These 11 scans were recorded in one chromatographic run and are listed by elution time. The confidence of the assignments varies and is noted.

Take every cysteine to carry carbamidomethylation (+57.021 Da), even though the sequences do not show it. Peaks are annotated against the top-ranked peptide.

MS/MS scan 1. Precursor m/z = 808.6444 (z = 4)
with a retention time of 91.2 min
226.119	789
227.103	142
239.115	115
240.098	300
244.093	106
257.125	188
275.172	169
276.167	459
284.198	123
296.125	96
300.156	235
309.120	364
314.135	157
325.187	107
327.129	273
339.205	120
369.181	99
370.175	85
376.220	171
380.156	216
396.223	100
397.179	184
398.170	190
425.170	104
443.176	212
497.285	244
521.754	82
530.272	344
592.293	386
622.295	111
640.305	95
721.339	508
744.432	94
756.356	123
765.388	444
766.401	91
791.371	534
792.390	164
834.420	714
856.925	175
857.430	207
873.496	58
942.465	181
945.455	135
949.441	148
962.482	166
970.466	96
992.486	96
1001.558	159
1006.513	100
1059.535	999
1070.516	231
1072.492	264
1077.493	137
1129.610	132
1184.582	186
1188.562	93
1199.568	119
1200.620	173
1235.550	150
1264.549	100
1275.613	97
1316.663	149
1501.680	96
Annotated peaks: y3 at 275.172 | y4 at 376.220 | y6 at 592.293 | y7 at 721.339 | y8 at 834.420 | y9 at 962.482 | y10 at 1059.535 | y10++ at 530.272 | y11 at 1188.562 | y12 at 1275.613 | y28+++ at 992.486 | b2 at 257.125 | b6 at 640.305 | b22++ at 1199.568 | y9-NH3 at 945.455 | y10-NH3++ at 521.754 | b2-H2O at 239.115 | b2-NH3 at 240.098 | b3-NH3 at 327.129 | b4-H2O at 397.179 | b4-NH3 at 398.170 | b6-H2O at 622.295 | b16-H2O++ at 856.925 | b16-NH3++ at 857.430 | b18-NH3++ at 970.466 | int PQ at 226.119 | int EP at 227.103 | int PES-H2O at 296.125 | int PES at 314.135 | int PQV at 325.187 | int PQL at 339.205 | int APQV at 396.223 | int EPES at 443.176
Peptide call: QQSAPQVAVNGHRDLEPESEPQLESETAGK (strong, 90%)
Organism: Homo sapiens
Precursor neutral mass: 3230.548 Da

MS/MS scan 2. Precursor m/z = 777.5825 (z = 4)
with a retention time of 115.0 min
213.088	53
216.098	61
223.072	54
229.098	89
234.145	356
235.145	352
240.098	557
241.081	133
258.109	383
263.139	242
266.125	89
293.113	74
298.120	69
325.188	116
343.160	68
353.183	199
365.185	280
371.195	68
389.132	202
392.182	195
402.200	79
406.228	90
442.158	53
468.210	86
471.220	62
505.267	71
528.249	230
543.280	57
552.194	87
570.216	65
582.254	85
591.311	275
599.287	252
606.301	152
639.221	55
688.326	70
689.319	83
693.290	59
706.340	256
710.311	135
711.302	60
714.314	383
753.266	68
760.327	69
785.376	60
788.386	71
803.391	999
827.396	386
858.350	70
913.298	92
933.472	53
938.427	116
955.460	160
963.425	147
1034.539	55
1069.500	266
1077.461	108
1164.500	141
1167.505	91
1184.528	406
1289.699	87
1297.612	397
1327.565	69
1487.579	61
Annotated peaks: y4 at 406.228 | y6 at 591.311 | y8 at 803.391 | y8++ at 402.200 | y9 at 963.425 | y10 at 1077.461 | y11 at 1164.500 | y12 at 1327.565 | y13 at 1487.579 | y15++ at 858.350 | b2 at 263.139 | b3 at 392.182 | b4 at 505.267 | b6 at 706.340 | b8 at 933.472 | y8-H2O at 785.376 | b6-H2O at 688.326 | b6-NH3 at 689.319 | b7-NH3 at 788.386 | a2 at 235.145 | int PMC at 389.132 | int NVQE at 471.220 | int PMCY at 552.194 | int PMCYSN at 753.266
Peptide call: VYELSNVQEDSQPMCYSNCPDGQSTAK (very strong, 99%)
Organism: Homo sapiens
Precursor neutral mass: 3106.301 Da

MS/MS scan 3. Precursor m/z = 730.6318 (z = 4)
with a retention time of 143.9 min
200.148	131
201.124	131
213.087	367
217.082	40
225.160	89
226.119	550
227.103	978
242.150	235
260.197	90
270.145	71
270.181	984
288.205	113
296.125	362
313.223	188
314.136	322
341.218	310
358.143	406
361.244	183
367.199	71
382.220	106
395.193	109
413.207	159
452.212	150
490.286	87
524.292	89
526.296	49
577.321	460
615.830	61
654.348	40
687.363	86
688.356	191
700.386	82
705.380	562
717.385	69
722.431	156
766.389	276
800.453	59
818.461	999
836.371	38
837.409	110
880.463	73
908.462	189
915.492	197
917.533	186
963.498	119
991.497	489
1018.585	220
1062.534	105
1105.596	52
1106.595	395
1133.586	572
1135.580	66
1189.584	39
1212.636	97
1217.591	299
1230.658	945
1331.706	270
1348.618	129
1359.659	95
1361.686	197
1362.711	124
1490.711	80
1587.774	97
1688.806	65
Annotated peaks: y2 at 260.197 | y3 at 361.244 | y4 at 490.286 | y5 at 577.321 | y6 at 705.380 | y7 at 818.461 | y8 at 917.533 | y9 at 1018.585 | y11 at 1230.658 | y11++ at 615.830 | y12 at 1361.686 | b3 at 270.181 | b4 at 341.218 | b7 at 722.431 | b11 at 1106.595 | b13 at 1331.706 | y6-H2O at 687.363 | y6-NH3 at 688.356 | y7-H2O at 800.453 | y11-H2O at 1212.636 | a4 at 313.223 | int TV at 201.124 | int PD at 213.087 | int DT at 217.082 | int PQ at 226.119 | int EP at 227.103 | int LQ at 242.150 | int PDT-H2O at 296.125 | int PDT at 314.136 | int PEM at 358.143 | int PQR at 382.220 | int EPQP at 452.212 | int PDTVLQ at 654.348
Peptide call: VVAAPQRPGTEPQPEMPDTVLQSETLK at M+1 (strong, 90%)
Organism: Homo sapiens
Precursor neutral mass: 2918.498 Da (M+1 peak)

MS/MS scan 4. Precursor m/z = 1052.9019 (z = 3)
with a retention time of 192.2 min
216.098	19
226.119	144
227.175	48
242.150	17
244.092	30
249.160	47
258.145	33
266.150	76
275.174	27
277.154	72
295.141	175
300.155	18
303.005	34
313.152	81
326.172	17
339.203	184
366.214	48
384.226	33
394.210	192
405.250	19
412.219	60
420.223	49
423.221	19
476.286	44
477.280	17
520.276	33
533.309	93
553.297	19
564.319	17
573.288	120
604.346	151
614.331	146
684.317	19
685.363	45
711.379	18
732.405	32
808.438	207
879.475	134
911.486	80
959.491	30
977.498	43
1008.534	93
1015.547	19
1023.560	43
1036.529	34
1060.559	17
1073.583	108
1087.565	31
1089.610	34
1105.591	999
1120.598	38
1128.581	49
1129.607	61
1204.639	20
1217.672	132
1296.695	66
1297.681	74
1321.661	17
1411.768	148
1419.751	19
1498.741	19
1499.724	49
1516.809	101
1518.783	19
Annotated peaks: y5 at 573.288 | y8 at 911.486 | y9 at 1008.534 | y10 at 1105.591 | y10++ at 553.297 | y11 at 1204.639 | y13 at 1419.751 | y14 at 1516.809 | y16++ at 879.475 | y20++ at 1060.559 | b3 at 326.172 | b4 at 423.221 | b5 at 520.276 | b10 at 1036.529 | y2-H2O at 258.145 | y6-NH3 at 684.317 | y10-H2O at 1087.565 | int PPA at 266.150 | int PQS-H2O at 295.141 | int PQS at 313.152 | int PIQ at 339.203 | int QPPA at 394.210 | int LPPP at 405.250 | int PQSV at 412.219 | int PPPQ at 420.223 | int PPAPI at 476.286 | int PPPIQ at 533.309 | int PPAPIQ at 604.346 | int PPPPPQ at 614.331
Peptide call: DLPPPPPPPQPPAPIQPQSVPPPIQPEAEK at M+1 (strong, 90%)
Organism: Homo sapiens
Precursor neutral mass: 3155.684 Da (M+1 peak)

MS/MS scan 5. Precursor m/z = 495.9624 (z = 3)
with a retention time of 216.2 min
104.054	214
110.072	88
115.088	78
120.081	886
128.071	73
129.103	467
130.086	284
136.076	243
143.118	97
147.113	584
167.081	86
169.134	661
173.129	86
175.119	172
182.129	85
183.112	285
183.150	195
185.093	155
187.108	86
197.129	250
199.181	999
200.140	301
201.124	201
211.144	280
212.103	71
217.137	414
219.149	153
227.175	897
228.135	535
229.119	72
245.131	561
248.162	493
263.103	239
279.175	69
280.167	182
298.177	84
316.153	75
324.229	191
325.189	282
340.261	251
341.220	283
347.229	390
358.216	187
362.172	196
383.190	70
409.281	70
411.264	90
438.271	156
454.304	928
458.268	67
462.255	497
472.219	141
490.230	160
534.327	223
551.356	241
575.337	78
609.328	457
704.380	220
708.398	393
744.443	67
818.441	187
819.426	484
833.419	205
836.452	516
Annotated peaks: y1 at 147.113 | y2 at 248.162 | y3 at 347.229 | y4 at 462.255 | y5 at 609.328 | y6 at 708.398 | y7 at 836.452 | y12+++ at 458.268 | b2 at 227.175 | b3 at 340.261 | b4 at 454.304 | b5 at 551.356 | y1-H2O at 129.103 | y1-NH3 at 130.086 | y7-H2O at 818.441 | y7-NH3 at 819.426 | b5-NH3 at 534.327 | a2 at 199.181 | int PV-CO at 169.134 | int VT-CO at 173.129 | int VT-H2O at 183.112 | int PV at 197.129 | int LN-CO at 200.140 | int VT at 201.124 | int NP at 212.103 | int LN at 228.135 | int FD at 263.103 | int DVT at 316.153 | int LNP at 325.189 | int LLN at 341.220 | int VFD at 362.172 | int LLNP at 438.271 | int QVFD at 490.230 | F immonium at 120.081
Peptide call: ILLNPVQVFDVTK (very strong, 99%)
Organism: Homo sapiens
Precursor neutral mass: 1484.865 Da

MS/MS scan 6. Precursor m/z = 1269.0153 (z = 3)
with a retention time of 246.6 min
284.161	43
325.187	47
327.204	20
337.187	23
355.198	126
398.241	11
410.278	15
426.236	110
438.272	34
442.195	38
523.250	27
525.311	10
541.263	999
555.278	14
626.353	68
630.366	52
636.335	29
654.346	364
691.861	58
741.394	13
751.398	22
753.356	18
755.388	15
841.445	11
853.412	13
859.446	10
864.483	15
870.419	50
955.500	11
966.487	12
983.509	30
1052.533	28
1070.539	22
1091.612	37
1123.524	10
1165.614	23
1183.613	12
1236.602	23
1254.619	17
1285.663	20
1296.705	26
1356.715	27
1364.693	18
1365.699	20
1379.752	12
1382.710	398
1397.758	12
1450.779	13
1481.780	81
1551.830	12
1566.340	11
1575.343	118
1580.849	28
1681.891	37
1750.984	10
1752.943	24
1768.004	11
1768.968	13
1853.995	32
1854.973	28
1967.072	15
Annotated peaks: y5 at 630.366 | y11 at 1285.663 | y12 at 1382.710 | y12++ at 691.861 | y13 at 1481.780 | y13++ at 741.394 | y14 at 1580.849 | y15 at 1681.891 | y15++ at 841.445 | y16 at 1752.943 | y17 at 1853.995 | y18 at 1967.072 | y25++ at 1356.715 | y29++ at 1575.343 | y12-H2O at 1364.693 | y12-NH3 at 1365.699 | y29-H2O++ at 1566.340 | b29-NH3++ at 1450.779 | int PIN at 325.187 | int IPIN at 438.272 | int PINISE at 654.346
Peptide call: [+42.0106]-VGSAADIPINISETDLSLLTATVVPPSGREEPCLLK (strong, 90%)
Organism: Homo sapiens
Precursor neutral mass: 3804.024 Da

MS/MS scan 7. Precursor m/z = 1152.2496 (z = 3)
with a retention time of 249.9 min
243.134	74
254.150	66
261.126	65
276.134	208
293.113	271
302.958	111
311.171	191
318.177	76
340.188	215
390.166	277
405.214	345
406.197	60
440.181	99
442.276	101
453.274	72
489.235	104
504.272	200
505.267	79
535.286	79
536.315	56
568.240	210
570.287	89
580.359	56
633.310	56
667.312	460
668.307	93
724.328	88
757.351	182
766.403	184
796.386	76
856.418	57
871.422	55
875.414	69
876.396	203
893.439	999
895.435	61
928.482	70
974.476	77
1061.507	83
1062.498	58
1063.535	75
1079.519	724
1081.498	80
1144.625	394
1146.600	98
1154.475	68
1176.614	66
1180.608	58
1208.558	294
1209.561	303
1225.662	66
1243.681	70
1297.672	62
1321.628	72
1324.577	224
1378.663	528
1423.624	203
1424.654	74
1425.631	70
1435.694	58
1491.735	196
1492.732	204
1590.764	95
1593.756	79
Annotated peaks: y3 at 318.177 | y4 at 405.214 | y5 at 504.272 | y6 at 633.310 | y7 at 796.386 | y8 at 893.439 | y9 at 1079.519 | y10 at 1208.558 | y11 at 1321.628 | y12 at 1378.663 | y13 at 1491.735 | b2 at 293.113 | b3 at 440.181 | b4 at 568.240 | b5 at 667.312 | b6 at 724.328 | b10 at 1154.475 | b12 at 1324.577 | b15 at 1593.756 | y8-H2O at 875.414 | y8-NH3 at 876.396 | y9-H2O at 1061.507 | y9-NH3 at 1062.498 | int LE at 243.134 | int VGP at 254.150 | int PY at 261.126 | int FQ at 276.134 | int PYE at 390.166 | int PYEV at 489.235 | y10 M+1 at 1209.561 | y13 M+1 at 1492.732
Peptide call: YEFQVGPM[+15.9949]GEGLVGLGTLVLGLEWPYEVSNGK (very strong, 99%)
Organism: Homo sapiens
Precursor neutral mass: 3453.727 Da

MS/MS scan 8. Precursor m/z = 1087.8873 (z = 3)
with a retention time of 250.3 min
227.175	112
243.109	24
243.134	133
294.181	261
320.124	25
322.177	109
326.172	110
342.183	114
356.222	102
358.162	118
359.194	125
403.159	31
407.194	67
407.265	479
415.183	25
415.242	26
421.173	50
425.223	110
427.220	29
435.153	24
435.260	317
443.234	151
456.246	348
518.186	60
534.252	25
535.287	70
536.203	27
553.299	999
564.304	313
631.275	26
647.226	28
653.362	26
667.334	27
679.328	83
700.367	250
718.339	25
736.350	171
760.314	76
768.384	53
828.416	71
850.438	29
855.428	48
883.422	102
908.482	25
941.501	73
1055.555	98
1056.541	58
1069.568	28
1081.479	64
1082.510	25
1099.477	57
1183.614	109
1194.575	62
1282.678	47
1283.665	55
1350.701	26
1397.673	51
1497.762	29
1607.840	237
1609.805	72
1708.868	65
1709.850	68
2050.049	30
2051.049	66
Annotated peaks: y3 at 359.194 | y4 at 456.246 | y5 at 553.299 | y6 at 700.367 | y7 at 828.416 | y8 at 941.501 | y9 at 1069.568 | y9++ at 535.287 | y10 at 1183.614 | y11 at 1282.678 | y14 at 1607.840 | y15 at 1708.868 | y18 at 2050.049 | b3 at 322.177 | b4 at 435.260 | b5 at 564.304 | b6 at 679.328 | b7 at 736.350 | b8 at 883.422 | b10 at 1099.477 | y23-NH3++ at 1283.665 | b7-H2O at 718.339 | b10-H2O at 1081.479 | b11-H2O at 1194.575 | a3 at 294.181 | a4 at 407.265 | a8 at 855.428 | int LL at 227.175 | int NQ at 243.109 | int LE at 243.134 | int DGF at 320.124 | int PLD at 326.172 | int PLM at 342.183 | int LED at 358.162 | int PPPD at 407.194 | int LEDG at 415.183 | int GFDT at 421.173 | int DTIP at 427.220 | int DGFD at 435.153 | int PLMT at 443.234 | y18 M+1 at 2051.049
Peptide call: [-17.0265]-QPLLEDGFDTIPLMTPLDVNQLQFPPPDK (very strong, 99%)
Organism: Homo sapiens
Precursor neutral mass: 3260.640 Da

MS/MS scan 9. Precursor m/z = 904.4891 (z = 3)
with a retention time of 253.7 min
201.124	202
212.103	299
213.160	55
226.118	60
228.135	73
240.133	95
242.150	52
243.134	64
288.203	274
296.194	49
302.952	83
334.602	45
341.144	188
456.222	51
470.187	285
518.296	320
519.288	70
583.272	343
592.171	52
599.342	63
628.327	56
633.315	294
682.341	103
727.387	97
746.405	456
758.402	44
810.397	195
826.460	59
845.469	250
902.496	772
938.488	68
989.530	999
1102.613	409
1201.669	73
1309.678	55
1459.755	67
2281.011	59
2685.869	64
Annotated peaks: y2 at 288.203 | y4 at 518.296 | y5 at 633.315 | y6 at 746.405 | y7 at 845.469 | y8 at 902.496 | y9 at 989.530 | y10 at 1102.613 | y11 at 1201.669 | y13 at 1459.755 | b2 at 201.124 | int PN at 212.103 | int IV at 213.160 | int VQ at 228.135 | int EI at 243.134 | int PNE at 341.144 | int PNEE at 470.187 | int PNEEI at 583.272 | int PNEEIV at 682.341
Peptide call: SLPNEEIVQKIEEVLSGVLDTELR at M+1 (moderate, 70%) / SLPN[+0.9840]EEIVQKIEEVLSGVLDTELR (very weak, 15%) / SLPNEEIVQ[+0.9840]KIEEVLSGVLDTELR (very weak, 5%)
Organism: Homo sapiens
Precursor neutral mass: 2710.445 Da (M+1 peak)

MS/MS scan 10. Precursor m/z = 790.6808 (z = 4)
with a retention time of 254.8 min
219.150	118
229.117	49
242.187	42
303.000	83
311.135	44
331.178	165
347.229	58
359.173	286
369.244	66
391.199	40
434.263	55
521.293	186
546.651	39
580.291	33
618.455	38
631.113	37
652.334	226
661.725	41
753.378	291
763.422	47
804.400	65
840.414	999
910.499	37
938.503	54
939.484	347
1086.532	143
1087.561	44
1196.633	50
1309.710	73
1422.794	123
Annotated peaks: y3 at 347.229 | y4 at 434.263 | y5 at 521.293 | y6 at 652.334 | y7 at 753.378 | y8 at 840.414 | y9 at 939.484 | y10 at 1086.532 | y15++ at 804.400 | b26+++ at 938.503 | y2-H2O at 242.187
Peptide call: [+42.0106]-NGFPKQTAAQLILKAISSYFVSTMSSSIK (strong, 90%)
Organism: Homo sapiens
Precursor neutral mass: 3158.694 Da

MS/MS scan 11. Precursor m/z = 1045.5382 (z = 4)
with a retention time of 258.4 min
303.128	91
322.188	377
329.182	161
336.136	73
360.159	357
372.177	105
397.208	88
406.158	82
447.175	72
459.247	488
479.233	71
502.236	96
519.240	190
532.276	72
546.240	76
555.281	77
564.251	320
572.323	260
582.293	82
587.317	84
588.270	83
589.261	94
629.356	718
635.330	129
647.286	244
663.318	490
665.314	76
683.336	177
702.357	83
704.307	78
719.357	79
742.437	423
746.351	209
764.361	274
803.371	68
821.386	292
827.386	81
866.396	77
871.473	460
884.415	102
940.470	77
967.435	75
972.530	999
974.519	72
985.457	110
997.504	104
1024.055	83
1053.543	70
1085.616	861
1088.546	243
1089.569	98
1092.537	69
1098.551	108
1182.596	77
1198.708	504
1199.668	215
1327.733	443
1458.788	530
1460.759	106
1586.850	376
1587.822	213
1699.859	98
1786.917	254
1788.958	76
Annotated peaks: y2 at 322.188 | y3 at 459.247 | y4 at 572.323 | y5 at 629.356 | y6 at 742.437 | y7 at 871.473 | y8 at 972.530 | y9 at 1085.616 | y10 at 1198.708 | y11 at 1327.733 | y12 at 1458.788 | y13 at 1586.850 | y15 at 1786.917 | y17++ at 1024.055 | b3 at 360.159 | b5 at 564.251 | b6 at 663.318 | b7 at 764.361 | b8 at 821.386 | b11 at 1088.546 | b5-H2O at 546.240 | b7-H2O at 746.351 | b8-H2O at 803.371 | int QSS at 303.128 | int SQL at 329.182 | int MFG at 336.136 | int LEE at 372.177 | int PGLE at 397.208 | int EEF at 406.158 | int LQME at 502.236
Peptide call: VEMFGVTGPGLEQSSQLLEEFLSLQMEILTELGLHFR at M+1 (strong, 85%) / something else (very weak, 15%)
Organism: Homo sapiens
Precursor neutral mass: 4178.124 Da (M+1 peak)

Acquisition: The origin of the sample is Homo sapiens. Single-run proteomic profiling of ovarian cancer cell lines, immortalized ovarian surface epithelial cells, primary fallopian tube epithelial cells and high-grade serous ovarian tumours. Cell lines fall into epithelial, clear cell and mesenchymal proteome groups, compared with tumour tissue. Proteolysis was carried out with trypsin. Ions fragmented via HCD.